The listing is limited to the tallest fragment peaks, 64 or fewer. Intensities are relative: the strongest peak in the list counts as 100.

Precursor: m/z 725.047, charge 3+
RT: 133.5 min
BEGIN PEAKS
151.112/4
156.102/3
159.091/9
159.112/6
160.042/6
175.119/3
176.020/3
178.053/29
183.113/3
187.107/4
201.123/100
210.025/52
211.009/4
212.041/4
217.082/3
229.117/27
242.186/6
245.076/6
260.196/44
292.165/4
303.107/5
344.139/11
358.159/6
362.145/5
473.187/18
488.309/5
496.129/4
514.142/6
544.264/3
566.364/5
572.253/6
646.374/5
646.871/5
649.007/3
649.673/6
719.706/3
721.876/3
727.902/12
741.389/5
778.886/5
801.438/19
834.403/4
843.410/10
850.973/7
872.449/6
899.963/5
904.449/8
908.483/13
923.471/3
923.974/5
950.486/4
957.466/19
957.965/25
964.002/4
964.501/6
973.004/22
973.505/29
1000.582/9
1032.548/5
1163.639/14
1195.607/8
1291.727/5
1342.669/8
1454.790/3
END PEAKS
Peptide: DIEDVFYKYGAIRDIDLK (99%)
Molecular formula: C100H153N23O31 | Intensity explained: 65% | Backbone bonds with an ion: 10 of 17 | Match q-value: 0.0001
Assignments:
201.123: a2
217.082: int. ED-CO
229.117: b2
242.186: y2-H2O
245.076: int. ED
260.196: y2
292.165: int. YK
358.159: b3
473.187: b4
488.309: y4
544.264: a5
572.253: b5
646.374: y11 2+
646.871: y11 2+ isotope
649.007: y16 3+
727.902: y12 2+
801.438: y13 2+
834.403: b14-H2O 2+
843.410: b14 2+
850.973: y14 2+
908.483: y15 2+
957.466: b16 2+
957.965: b16 2+ isotope
964.002: y16-H2O 2+
964.501: y16-NH3 2+
973.004: y16 2+
973.505: y16 2+ isotope
1000.582: y9
1163.639: y10
1291.727: y11
1454.790: y12

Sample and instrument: The study covers Homo sapiens and Mus musculus. Protease used: trypsin. The instrument used was Q Exactive.